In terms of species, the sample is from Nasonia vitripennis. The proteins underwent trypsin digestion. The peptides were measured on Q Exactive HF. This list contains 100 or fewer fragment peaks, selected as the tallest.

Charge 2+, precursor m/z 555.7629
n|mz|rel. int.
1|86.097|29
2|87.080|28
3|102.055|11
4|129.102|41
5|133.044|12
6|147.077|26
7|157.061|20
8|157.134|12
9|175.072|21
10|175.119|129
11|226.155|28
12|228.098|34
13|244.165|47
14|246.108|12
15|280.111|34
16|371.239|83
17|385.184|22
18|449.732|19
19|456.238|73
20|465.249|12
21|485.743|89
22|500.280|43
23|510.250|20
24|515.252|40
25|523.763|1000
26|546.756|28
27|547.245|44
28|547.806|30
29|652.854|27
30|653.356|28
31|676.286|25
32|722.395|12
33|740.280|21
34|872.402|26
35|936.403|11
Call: C[Carbamidomethyl]FM[Oxidation]REPVR
Certainty: strong, 90%
Could also be: none found
Modifications: carbamidomethylation on C1 and oxidation on M3
Precursor error: +0.2 ppm
Measured neutral mass: 1109.511 Da
Order not shown by the fragments: C1-R4, P6-V7
Assigned peaks:
- immonium E, 102.055
- a1, 133.044
- y1, 175.119
- a2, 280.111
- y3, 371.239
- y4, 500.280
- precursor-64^2+, 523.763
- precursor-18^2+, 546.756
- precursor-17^2+, 547.245
- b5-64, 676.286
- b5, 740.280
- b7-64, 872.402
- b7, 936.403